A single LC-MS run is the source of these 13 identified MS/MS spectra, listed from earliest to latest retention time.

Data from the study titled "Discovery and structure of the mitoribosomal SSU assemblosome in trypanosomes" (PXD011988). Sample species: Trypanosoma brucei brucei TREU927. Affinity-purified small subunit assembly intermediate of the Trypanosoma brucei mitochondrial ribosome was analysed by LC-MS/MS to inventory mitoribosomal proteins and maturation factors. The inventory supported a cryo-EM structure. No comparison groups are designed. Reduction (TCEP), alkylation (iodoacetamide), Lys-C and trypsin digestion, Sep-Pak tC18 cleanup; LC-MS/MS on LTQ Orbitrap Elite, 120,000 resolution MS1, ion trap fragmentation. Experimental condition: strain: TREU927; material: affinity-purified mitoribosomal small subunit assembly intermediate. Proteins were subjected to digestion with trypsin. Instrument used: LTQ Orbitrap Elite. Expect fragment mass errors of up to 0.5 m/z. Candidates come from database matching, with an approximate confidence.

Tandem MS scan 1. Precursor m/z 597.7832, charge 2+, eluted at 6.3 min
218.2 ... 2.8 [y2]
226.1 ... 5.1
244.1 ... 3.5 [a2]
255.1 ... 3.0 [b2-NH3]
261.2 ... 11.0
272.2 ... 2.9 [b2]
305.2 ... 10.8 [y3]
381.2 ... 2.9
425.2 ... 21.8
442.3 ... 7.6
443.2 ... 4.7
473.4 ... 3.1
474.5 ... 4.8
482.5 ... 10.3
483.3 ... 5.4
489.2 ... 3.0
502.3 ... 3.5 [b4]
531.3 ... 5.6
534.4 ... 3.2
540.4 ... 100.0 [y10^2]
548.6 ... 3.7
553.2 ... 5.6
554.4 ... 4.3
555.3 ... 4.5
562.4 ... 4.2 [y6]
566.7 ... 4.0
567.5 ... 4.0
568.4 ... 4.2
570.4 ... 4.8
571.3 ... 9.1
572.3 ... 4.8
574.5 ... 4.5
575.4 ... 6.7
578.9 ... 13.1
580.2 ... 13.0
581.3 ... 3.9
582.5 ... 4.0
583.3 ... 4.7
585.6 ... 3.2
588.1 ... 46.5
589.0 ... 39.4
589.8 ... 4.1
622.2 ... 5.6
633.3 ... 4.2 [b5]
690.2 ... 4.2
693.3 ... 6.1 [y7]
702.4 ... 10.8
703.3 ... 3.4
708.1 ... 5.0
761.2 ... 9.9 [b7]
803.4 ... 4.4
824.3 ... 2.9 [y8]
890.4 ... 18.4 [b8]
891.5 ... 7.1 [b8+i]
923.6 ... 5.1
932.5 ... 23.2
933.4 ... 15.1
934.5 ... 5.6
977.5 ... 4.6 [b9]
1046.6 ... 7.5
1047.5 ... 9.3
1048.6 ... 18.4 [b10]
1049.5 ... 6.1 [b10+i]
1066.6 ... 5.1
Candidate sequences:
1. DRVMMGAESAK (confidence 99%)

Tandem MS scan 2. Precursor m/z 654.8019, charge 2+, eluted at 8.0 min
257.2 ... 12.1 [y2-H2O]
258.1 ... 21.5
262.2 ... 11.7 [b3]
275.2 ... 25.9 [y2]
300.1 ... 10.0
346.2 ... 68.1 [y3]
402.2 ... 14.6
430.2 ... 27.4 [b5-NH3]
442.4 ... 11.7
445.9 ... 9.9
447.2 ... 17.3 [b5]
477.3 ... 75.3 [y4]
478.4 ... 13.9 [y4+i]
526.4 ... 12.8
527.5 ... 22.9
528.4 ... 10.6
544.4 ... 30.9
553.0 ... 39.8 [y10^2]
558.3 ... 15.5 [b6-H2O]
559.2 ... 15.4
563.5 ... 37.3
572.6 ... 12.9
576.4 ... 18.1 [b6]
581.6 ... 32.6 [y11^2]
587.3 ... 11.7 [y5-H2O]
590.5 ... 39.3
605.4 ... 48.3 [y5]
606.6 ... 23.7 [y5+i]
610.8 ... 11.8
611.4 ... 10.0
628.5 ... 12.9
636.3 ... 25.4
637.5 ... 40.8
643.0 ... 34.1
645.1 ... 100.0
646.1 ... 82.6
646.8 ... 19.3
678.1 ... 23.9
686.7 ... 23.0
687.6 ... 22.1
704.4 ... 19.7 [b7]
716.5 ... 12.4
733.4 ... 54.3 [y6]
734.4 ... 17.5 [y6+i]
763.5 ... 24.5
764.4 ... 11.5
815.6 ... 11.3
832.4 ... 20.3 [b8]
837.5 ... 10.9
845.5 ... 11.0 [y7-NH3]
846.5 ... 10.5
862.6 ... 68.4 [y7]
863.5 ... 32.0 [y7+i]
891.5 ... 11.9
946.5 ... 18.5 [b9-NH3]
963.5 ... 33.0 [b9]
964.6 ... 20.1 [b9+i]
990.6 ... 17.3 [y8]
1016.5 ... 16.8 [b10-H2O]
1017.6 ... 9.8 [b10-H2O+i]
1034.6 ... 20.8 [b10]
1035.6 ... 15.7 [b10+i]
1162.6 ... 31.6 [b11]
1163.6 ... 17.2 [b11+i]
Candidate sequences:
1. FGGGQEQQMAQK (confidence 99%)

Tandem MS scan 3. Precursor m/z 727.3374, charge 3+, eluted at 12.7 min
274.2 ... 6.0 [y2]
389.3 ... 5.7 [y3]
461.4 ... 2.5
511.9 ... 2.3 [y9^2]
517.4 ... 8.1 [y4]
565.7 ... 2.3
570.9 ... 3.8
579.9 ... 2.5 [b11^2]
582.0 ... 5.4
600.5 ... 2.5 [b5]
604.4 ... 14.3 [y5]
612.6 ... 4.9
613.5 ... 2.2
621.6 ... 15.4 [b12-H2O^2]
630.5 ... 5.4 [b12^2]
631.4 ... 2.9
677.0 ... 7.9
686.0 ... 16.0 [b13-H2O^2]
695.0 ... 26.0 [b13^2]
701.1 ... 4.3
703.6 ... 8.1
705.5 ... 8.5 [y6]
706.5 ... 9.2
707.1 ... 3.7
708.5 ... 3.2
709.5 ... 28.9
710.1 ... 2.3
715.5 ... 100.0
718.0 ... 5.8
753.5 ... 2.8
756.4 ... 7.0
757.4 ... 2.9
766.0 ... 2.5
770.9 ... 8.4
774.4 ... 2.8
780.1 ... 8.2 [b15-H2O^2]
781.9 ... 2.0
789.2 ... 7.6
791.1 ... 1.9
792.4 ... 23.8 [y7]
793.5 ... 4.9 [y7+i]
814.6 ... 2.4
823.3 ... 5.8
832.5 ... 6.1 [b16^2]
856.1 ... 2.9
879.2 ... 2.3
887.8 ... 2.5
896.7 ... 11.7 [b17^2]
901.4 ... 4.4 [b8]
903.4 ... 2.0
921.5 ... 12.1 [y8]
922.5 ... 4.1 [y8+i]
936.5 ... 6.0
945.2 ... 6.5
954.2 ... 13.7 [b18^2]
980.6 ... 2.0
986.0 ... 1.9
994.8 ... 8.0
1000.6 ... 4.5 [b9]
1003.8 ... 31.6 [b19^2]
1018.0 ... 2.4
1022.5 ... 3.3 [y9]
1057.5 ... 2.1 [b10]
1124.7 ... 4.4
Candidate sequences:
1. KNEVEEGDVGTTESTSQDVR (confidence 99%)

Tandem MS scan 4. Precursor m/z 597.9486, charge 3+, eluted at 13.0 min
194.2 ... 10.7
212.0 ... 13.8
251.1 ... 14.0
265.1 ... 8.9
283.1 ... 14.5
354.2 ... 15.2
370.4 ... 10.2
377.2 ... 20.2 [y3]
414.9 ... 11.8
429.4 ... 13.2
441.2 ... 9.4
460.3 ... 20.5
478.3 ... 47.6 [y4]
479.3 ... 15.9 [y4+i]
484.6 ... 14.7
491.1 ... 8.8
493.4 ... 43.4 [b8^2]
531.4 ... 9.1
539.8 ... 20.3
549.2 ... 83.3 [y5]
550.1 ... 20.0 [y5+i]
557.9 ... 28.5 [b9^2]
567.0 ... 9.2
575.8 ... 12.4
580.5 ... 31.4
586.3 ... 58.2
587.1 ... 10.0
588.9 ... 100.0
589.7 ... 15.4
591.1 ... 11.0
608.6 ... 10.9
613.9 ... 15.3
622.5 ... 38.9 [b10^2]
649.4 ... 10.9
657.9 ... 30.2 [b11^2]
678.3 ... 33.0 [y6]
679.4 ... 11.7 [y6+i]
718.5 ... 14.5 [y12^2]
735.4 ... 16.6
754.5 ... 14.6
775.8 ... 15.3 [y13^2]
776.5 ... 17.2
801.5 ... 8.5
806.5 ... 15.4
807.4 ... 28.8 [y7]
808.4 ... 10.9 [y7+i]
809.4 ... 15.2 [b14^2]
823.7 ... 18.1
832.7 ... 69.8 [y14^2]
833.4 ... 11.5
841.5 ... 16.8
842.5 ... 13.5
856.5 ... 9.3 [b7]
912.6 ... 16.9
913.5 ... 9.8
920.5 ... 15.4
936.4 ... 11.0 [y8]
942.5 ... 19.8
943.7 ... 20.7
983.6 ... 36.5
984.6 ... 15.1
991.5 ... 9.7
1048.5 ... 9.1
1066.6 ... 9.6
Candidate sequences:
1. KLDRDEVEEEATSDR (confidence 99%)

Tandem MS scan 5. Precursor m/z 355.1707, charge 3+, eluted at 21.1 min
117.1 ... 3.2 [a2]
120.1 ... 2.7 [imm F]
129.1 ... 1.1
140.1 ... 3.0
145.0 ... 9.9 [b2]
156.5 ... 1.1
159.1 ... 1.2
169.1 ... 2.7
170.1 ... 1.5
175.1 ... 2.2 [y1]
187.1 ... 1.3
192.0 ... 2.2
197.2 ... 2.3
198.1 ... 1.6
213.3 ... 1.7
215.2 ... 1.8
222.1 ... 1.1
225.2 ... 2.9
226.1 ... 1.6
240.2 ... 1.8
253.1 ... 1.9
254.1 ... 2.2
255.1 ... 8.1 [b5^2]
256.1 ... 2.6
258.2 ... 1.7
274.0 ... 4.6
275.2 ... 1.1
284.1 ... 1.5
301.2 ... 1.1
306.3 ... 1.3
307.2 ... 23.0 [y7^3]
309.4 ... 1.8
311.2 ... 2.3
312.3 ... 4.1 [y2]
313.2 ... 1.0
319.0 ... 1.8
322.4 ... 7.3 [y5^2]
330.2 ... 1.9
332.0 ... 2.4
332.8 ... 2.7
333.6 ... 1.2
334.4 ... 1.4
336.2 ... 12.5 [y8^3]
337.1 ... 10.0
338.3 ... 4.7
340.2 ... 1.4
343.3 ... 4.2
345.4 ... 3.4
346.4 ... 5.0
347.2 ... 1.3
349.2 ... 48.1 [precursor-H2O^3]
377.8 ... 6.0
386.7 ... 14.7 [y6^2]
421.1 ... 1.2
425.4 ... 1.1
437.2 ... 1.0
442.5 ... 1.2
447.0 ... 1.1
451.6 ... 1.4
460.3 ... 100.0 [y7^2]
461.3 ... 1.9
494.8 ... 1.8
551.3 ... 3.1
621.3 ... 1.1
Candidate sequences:
1. GSFESMLHR (confidence 99%)

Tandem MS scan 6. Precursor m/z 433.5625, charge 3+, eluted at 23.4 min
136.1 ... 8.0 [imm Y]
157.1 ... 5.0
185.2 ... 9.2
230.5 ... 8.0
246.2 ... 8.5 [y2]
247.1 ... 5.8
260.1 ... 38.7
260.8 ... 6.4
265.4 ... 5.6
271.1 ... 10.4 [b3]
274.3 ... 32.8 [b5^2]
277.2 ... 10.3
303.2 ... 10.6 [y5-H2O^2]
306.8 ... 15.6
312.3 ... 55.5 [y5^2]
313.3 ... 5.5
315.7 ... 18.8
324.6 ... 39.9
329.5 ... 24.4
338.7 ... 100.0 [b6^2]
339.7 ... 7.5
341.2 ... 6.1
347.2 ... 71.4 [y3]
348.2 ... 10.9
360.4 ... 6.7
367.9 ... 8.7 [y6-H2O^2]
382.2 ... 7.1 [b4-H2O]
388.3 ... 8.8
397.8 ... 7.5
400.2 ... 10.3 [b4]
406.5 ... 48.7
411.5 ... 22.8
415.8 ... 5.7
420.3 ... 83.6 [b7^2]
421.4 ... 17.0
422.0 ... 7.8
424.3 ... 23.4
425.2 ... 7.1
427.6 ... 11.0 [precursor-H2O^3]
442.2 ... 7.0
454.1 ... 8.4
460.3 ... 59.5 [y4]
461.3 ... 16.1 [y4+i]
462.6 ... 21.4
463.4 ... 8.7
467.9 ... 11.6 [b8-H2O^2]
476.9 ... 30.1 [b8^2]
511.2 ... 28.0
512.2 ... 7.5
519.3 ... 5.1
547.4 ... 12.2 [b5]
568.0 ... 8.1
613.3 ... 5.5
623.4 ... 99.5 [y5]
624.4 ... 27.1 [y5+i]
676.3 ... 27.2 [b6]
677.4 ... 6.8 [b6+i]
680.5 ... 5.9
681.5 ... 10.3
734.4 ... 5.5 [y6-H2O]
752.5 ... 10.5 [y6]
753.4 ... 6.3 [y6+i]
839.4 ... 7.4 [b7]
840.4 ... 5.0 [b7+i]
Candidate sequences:
1. GGREFEYLTVK (confidence 99%)

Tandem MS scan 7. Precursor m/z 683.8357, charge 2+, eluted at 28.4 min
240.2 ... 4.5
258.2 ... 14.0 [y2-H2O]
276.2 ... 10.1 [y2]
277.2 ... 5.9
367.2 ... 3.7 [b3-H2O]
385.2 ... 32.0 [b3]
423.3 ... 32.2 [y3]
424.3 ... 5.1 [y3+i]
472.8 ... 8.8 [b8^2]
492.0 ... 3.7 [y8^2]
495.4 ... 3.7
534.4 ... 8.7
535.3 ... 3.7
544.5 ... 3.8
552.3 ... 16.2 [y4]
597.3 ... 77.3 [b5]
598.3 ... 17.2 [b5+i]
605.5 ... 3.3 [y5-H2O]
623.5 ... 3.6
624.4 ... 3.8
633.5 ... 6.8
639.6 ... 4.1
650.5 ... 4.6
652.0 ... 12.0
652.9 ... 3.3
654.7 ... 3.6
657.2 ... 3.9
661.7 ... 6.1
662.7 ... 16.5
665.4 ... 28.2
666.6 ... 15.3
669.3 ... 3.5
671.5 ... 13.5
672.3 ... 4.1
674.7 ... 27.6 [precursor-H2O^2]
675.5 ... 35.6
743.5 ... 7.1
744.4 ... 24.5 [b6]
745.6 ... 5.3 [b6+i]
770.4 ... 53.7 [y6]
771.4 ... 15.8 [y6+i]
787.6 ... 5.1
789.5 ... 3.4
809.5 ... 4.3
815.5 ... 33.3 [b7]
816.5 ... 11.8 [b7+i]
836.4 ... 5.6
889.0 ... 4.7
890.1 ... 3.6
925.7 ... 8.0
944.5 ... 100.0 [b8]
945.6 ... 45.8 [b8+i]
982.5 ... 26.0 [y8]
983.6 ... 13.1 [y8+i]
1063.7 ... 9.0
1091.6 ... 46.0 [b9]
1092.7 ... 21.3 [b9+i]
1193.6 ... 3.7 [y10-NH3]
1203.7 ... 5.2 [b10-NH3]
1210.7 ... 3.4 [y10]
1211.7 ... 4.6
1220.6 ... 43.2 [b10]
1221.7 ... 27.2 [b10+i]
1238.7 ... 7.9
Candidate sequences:
1. RVEPDFAEFEK (confidence 99%)

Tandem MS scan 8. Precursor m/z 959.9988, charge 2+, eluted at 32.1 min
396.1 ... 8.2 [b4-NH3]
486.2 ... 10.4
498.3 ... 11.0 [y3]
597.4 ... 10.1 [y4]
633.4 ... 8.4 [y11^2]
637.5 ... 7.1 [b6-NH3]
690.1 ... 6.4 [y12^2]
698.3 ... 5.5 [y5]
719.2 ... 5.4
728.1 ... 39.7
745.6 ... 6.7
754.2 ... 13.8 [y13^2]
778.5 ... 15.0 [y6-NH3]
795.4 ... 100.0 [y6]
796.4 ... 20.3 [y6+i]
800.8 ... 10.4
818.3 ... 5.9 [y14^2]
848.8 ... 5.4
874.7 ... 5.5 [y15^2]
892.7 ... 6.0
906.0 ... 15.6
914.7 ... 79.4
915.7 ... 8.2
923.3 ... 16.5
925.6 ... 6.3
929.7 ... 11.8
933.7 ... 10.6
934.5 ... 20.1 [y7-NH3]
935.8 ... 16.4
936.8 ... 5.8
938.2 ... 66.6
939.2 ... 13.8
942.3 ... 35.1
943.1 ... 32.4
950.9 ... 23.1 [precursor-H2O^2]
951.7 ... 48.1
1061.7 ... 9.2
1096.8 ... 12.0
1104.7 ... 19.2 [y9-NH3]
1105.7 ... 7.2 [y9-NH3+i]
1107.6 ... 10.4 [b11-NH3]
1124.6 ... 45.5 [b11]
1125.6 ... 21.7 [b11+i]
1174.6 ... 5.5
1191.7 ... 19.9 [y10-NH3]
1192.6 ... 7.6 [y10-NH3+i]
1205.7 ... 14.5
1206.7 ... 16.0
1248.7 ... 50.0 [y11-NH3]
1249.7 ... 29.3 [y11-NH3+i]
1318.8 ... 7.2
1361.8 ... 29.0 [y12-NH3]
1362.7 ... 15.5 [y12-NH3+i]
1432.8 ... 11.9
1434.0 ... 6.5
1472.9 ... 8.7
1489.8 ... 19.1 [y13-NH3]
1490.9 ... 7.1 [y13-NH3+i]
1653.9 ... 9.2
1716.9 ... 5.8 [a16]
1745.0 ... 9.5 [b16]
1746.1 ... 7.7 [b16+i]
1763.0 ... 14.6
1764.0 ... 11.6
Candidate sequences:
1. GNLQQLGSGLRPTVYC(+57.02)R (confidence 99%)

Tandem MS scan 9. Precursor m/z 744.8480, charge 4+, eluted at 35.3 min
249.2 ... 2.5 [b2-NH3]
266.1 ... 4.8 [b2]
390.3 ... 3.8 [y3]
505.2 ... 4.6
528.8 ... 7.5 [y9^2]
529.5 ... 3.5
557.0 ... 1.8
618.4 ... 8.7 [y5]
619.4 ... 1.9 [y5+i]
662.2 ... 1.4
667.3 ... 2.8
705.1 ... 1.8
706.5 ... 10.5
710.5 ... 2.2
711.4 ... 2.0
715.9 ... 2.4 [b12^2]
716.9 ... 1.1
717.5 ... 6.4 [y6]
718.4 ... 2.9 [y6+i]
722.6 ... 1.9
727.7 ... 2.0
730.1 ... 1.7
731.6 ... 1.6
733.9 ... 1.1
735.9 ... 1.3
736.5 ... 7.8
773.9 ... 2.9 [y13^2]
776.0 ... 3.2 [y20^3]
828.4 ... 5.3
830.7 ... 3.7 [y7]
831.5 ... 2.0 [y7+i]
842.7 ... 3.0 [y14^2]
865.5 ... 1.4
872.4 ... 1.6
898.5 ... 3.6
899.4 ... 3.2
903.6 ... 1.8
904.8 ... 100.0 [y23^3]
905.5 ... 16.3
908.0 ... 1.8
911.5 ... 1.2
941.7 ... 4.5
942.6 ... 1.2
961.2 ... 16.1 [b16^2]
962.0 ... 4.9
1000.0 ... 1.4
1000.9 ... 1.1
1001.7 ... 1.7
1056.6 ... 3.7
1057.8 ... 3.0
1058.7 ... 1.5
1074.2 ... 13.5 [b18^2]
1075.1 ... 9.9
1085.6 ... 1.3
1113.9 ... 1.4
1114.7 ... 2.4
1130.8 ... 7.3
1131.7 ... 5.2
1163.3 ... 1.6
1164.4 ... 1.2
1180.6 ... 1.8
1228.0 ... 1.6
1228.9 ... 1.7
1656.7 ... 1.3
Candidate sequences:
1. HQPC(+57.02)EVGGLWEHC(+57.02)TNDPEIVLDSKR (confidence 99%)

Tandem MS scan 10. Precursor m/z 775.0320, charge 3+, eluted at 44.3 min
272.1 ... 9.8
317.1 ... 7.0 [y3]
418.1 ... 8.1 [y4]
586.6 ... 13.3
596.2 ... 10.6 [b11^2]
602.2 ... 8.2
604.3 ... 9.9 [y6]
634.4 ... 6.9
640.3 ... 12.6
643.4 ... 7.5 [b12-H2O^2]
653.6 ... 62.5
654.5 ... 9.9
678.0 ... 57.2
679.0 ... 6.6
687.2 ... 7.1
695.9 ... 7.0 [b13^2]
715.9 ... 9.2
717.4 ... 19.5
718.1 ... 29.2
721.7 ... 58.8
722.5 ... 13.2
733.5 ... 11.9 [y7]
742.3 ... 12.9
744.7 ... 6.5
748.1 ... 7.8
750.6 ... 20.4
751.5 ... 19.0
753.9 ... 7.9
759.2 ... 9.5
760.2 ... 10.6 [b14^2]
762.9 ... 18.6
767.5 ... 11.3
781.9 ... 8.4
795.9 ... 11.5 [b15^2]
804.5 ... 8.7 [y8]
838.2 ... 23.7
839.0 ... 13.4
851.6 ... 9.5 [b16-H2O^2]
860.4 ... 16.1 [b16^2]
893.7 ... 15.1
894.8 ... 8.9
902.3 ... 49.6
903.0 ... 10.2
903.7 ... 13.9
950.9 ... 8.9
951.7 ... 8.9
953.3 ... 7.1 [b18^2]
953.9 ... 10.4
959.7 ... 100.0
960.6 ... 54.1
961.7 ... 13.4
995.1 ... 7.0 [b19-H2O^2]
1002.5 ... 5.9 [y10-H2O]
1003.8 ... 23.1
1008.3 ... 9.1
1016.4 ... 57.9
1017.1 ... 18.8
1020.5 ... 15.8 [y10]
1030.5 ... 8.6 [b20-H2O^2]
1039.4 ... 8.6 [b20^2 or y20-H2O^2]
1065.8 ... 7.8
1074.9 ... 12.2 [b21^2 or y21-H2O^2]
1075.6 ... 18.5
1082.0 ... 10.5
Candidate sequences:
1. RAAC(+57.02)IDSVTESISEAEDATAAR (confidence 99%)

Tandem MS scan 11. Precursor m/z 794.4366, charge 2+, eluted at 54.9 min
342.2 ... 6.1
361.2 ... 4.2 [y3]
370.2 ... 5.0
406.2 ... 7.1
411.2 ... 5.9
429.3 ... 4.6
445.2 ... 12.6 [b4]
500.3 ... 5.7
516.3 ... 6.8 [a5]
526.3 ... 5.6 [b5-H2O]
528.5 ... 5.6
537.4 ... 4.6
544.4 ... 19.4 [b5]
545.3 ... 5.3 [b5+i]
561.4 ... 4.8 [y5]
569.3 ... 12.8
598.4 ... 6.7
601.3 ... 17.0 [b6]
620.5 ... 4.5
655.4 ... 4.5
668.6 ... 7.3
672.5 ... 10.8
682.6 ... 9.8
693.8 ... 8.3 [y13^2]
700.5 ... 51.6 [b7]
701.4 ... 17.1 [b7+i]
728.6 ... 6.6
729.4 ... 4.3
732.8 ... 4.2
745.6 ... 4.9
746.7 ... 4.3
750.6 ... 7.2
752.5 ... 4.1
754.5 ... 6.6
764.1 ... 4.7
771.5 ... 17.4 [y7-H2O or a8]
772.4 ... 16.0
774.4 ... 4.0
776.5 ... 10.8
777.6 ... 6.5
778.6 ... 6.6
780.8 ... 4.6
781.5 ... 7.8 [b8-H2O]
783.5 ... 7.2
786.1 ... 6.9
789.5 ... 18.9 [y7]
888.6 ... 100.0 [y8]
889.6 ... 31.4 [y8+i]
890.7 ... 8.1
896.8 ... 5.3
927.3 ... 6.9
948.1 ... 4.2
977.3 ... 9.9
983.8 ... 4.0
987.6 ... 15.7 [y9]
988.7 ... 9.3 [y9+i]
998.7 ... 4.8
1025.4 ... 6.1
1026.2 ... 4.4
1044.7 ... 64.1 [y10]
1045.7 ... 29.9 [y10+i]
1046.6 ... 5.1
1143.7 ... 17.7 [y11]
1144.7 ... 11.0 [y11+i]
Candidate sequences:
1. AMLEVGVVPMTVVSR (confidence 99%)

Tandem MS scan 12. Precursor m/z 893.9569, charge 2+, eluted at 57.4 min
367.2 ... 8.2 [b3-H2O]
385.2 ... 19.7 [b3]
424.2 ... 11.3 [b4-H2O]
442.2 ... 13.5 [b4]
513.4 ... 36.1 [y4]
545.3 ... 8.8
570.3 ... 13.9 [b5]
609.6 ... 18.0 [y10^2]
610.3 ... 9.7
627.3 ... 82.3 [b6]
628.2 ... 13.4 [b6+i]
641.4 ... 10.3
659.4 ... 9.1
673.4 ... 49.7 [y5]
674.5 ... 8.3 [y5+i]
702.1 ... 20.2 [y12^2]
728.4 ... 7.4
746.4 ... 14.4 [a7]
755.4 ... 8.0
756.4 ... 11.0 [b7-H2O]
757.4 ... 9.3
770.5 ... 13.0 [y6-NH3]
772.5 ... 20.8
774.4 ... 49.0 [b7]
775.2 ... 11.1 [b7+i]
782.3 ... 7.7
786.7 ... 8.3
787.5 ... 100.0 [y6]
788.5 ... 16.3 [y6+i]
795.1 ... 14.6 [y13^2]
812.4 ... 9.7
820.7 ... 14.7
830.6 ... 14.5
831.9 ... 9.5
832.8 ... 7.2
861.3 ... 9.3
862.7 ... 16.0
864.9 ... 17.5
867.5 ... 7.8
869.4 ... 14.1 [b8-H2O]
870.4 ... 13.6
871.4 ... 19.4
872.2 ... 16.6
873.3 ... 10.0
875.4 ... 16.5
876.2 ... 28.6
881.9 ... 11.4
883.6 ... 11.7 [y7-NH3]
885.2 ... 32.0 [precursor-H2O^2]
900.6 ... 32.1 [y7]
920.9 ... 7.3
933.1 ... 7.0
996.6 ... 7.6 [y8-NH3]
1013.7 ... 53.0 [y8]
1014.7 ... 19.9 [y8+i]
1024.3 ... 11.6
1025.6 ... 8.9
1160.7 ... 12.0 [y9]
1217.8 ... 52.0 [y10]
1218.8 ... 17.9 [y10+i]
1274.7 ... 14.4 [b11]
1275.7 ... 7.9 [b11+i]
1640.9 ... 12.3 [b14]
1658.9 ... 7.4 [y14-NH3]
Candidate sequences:
1. (-17.03)-QSWGQGFLINC(+57.02)PLRK (confidence 99%)

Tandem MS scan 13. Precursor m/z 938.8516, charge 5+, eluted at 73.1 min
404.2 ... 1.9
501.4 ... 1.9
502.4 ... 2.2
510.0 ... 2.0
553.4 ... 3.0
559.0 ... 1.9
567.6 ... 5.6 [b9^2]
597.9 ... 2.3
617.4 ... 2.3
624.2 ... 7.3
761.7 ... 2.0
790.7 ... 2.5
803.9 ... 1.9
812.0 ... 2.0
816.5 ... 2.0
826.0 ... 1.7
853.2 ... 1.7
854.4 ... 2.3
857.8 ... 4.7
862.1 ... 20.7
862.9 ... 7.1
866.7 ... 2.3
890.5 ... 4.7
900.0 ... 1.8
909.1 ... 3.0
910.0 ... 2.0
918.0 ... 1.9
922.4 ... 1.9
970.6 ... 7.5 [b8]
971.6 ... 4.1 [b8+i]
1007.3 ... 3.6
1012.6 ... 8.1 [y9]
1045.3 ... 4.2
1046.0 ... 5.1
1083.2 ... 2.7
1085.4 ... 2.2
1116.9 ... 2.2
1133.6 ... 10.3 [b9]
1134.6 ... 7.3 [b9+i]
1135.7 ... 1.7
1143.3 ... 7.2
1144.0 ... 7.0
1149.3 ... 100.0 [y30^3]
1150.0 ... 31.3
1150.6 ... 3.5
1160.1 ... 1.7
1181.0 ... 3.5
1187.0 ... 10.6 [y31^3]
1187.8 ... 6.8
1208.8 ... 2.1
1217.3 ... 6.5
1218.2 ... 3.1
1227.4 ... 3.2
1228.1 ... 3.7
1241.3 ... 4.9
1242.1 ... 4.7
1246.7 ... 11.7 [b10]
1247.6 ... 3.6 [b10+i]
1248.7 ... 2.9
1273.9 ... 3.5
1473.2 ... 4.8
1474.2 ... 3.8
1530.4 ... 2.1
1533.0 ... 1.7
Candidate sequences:
1. DRNIDLGWYLPTLDTC(+57.02)PIHSDEELMQVLHTDPGIEDPKEK (confidence 90%)